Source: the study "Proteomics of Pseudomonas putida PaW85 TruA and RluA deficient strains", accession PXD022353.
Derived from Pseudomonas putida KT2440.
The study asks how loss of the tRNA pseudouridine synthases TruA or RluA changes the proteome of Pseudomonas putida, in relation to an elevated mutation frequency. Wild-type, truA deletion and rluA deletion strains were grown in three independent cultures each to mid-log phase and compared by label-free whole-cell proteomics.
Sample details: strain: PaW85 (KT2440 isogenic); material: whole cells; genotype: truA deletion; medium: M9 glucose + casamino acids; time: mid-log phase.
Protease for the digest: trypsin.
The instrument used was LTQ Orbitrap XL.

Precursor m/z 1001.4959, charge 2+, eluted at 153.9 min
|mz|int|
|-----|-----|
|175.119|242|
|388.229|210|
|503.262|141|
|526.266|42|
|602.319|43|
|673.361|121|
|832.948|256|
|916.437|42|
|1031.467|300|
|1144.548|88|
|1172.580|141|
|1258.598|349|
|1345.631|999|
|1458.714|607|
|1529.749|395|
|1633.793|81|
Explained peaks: 175.12 is y1+; 388.23 is y3+; 503.26 is y4+; 602.32 is y5+; 673.36 is y6+; 916.44 is y8+; 1031.47 is y9+; 1144.55 is y10+; 1258.60 is y11+; 1345.63 is y12+; 1458.71 is y13+; 1529.75 is y14+; 526.27 is b6-H2O+
Proposed sequence: TSVNAALSNLDENAVDNVR (very high, 99%)
Elemental formula: C81H136N26O33; Monoisotopic mass: 2000.9763 Da; Intensity explained: 88%; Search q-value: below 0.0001; Source protein: tRNA/tmRNA (uracil-C(5))-methyltransferase (trmA, Q88E14); Neutral mass: 2000.977 Da; Stretches of unproven order: T1-A5, E12-N13, N17-V18